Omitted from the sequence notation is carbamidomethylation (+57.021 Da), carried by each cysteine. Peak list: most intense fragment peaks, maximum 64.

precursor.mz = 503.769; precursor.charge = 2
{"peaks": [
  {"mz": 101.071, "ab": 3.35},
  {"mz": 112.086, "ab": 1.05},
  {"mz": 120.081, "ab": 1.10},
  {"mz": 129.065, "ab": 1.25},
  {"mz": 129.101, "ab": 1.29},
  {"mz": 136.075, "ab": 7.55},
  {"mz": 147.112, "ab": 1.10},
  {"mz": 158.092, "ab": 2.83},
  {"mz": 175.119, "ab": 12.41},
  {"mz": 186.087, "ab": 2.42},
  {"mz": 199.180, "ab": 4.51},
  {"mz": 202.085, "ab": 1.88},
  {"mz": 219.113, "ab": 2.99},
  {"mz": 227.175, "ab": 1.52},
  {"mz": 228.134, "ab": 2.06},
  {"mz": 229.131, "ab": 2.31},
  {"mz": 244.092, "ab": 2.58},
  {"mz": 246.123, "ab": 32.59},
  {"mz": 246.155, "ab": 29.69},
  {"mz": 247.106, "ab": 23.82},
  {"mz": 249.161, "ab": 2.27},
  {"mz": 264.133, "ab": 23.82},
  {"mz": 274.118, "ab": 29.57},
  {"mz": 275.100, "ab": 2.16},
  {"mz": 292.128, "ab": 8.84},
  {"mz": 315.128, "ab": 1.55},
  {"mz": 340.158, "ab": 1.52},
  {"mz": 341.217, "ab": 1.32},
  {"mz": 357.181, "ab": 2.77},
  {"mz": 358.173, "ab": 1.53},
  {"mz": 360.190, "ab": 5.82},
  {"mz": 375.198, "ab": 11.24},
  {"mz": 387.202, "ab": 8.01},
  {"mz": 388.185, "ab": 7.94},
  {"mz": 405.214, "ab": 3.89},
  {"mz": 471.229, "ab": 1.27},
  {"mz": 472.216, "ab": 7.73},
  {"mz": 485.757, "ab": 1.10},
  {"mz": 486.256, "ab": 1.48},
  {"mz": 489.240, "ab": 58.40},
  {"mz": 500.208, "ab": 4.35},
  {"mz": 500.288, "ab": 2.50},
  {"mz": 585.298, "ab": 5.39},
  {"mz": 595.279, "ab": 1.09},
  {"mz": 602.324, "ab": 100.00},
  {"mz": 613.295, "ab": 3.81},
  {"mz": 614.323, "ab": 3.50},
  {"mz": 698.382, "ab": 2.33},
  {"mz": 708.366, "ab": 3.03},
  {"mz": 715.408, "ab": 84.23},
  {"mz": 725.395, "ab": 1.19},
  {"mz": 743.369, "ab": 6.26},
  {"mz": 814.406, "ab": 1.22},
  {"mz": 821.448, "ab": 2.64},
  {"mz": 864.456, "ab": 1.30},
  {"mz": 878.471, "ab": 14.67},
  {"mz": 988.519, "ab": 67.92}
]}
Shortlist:
1. QYILNEAR (very high)
Formula: C44H71N13O14; Theoretical neutral mass: 1005.5243 Da; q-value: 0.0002; Neutral mass: 1005.523 Da
Fragment matches: 101.071 [a1], 112.086 [immonium R-NH3], 136.075 [immonium Y], 158.092 [y1-NH3], 175.119 [y1], 199.180 [internal IL-CO], 227.175 [internal IL], 228.134 [internal LN], 229.131 [y2-NH3], 244.092 [internal NE], 246.155 [y2], 264.133 [a2], 274.118 [b2-H2O], 275.100 [b2-NH3], 292.128 [b2], 315.128 [internal NEA], 341.217 [internal ILN], 358.173 [y3-NH3], 375.198 [y3], 387.202 [b3-H2O], 388.185 [b3-NH3], 405.214 [b3], 471.229 [y4-H2O], 472.216 [y4-NH3], 489.240 [y4], 500.288 [b4-H2O], 585.298 [y5-NH3], 602.324 [y5], 614.323 [b5-H2O], 698.382 [y6-NH3], 715.408 [y6], 743.369 [b6-H2O], 814.406 [b7-H2O], 878.471 [y7]

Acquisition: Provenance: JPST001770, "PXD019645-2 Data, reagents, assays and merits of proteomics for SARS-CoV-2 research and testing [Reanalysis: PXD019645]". Protease for the digest: trypsin. The mass spectrometer was Orbitrap Fusion Lumos.